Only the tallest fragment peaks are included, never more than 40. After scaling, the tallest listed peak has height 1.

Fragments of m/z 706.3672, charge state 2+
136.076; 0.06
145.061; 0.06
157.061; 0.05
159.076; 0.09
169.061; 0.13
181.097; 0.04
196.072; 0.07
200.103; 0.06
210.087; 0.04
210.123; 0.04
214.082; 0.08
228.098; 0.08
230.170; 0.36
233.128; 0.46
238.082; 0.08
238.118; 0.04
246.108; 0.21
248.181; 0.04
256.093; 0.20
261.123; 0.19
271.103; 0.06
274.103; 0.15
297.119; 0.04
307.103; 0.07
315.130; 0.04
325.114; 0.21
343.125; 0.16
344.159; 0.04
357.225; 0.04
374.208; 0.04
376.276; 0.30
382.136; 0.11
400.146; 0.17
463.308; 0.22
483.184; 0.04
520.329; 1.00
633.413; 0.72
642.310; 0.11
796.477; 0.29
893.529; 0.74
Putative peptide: [+42.0106]-SGSSGTPYLGSK[+229.1629], very strong
PTMs: acetylation on the N-terminus and a TMT 6/10/11-plex tag on K12
Chemical formula: C58[13C]4H99N14[15N]O22
Monoisotopic mass: 1410.7194 Da
Error: +0.3 ppm
Explained intensity: 80%
Backbone bonds with an ion: 7 of 11
Protein's organism: Rattus norvegicus
Ions assigned:
imm. Y 136.076
int GS 145.061
a2 159.076
b2-H2O 169.061
intact tag 230.170
int PY-CO 233.128
a3 246.108
b3-H2O 256.093
int PY 261.123
b3 274.103
b4-H2O 343.125
int PYL 374.208
y1 376.276
b5-H2O 400.146
y2 463.308
y3 520.329
y4 633.413
y5 796.477
y6 893.529

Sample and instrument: The analysed material came from Rattus norvegicus. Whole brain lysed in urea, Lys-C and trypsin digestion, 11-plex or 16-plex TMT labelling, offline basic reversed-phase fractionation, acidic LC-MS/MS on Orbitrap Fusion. Experimental condition: material: whole brain. Protease for the digest: trypsin. Instrument: Orbitrap Fusion (fragmentation by HCD).